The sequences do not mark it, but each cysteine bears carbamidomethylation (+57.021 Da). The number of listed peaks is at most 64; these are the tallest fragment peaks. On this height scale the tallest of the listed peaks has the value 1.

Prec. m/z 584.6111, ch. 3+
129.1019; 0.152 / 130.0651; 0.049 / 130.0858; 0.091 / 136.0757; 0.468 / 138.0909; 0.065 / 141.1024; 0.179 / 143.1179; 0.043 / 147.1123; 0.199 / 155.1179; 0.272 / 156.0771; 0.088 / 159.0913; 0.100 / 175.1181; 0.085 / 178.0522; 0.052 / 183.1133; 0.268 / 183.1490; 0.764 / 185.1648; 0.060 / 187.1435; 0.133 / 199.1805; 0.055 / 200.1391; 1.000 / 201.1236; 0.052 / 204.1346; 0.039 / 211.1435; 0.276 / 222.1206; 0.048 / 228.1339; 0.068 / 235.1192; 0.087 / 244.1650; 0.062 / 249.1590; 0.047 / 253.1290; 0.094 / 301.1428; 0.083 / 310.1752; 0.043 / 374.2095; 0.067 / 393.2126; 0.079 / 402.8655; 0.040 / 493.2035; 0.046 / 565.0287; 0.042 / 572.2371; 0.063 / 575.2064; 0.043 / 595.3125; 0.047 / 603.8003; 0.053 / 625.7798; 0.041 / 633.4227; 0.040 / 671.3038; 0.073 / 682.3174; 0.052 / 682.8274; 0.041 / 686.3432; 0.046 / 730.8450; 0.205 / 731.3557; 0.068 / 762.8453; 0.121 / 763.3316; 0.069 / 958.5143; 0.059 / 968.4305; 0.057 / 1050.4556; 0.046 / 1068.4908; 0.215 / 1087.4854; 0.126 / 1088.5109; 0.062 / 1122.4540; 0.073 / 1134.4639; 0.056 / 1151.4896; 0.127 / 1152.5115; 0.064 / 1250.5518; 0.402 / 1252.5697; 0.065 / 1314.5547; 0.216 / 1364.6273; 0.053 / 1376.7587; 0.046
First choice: NLPIYSEEIVDM[Oxidation]YK and a sodium ion in place of a proton (+21.982 Da), position not fixed by the fragments
Confidence: high, 90%
Close rivals: nothing close
From protein: Myosin-9 (Myh9, Q62812)
Position in protein: 126-139
Annotation: 200.14 -> a2+, 136.08 -> Imm-Y, 1250.55 -> y10-CH4SO+, 1314.55 -> y10+, 730.85 -> y12-CH4SO++, 147.11 -> y1+, 129.10 -> y1-H2O+, 1151.49 -> y9+, 1087.49 -> y9-CH4SO+, 762.85 -> y12++, 130.09 -> y1-NH3+, 393.21 -> y3-CH4SO+, 671.30 -> y5+, 228.13 -> b2+, 374.21 -> PIY internal, 572.24 -> y4+, 968.43 -> b8+, 1134.46 -> y9-NH3+, 310.18 -> y2+

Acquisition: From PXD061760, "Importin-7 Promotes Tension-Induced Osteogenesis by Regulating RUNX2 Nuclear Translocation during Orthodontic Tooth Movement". Sampled organism(s): Rattus norvegicus. The proteins were cleaved with trypsin. Data acquired on Q Exactive. Charge deconvolution was applied to those fragments whose charge was readable.